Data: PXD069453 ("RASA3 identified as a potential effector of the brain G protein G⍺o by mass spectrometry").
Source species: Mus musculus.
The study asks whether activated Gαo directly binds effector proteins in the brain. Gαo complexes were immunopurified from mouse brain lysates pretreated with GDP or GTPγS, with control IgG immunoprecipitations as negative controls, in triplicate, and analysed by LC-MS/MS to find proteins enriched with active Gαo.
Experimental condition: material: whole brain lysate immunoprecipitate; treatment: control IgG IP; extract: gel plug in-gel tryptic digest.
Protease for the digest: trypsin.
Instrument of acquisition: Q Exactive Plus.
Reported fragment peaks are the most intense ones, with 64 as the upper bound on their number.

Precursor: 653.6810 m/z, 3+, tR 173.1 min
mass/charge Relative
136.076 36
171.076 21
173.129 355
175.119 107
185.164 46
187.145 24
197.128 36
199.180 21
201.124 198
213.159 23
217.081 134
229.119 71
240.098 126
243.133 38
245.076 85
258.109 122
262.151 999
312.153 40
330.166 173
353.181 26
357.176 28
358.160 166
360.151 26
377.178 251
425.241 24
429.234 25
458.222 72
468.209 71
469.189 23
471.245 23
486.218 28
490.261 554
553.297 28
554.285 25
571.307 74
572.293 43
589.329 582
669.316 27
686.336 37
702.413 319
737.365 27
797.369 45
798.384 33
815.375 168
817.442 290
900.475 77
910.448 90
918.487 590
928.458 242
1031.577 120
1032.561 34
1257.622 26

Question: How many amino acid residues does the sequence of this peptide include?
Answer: 17 residues.

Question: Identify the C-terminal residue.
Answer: R, arginine.

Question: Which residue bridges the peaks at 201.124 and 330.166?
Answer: A residue mass of 129.043, that of glutamate (E), matches the observed gap of 129.042.

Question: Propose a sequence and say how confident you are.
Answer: SLEQLDELITDLVIDSR
Certainty: high

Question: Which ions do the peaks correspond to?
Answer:
a2+ 173.13
y1+ 175.12
int. LV-CO 185.16
b2+ 201.12
int. LV 213.16
int. TD 217.08
int. LD 229.12
int. EQ-H2O 240.10
int. LE 243.13
int. DE 245.08
int. EQ 258.11
y2+ 262.15
b3-H2O+ 312.15
b3+ 330.17
int. QLD 357.18
int. LDE 358.16
y3-NH3+ 360.15
y3+ 377.18
int. TDLV 429.23
b4+ 458.22
int. LDEL 471.25
int. EQLD 486.22
y4+ 490.26
b5-H2O+ 553.30
b5-NH3+ 554.29
b5+ 571.31
y5+ 589.33
b6+ 686.34
y6+ 702.41
b7-H2O+ 797.37
b7+ 815.38
y7+ 817.44
y8-H2O+ 900.48
b8-H2O+ 910.45
y8+ 918.49
b8+ 928.46
y9+ 1031.58
b11+ 1257.62

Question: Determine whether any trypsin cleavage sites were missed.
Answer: No, none.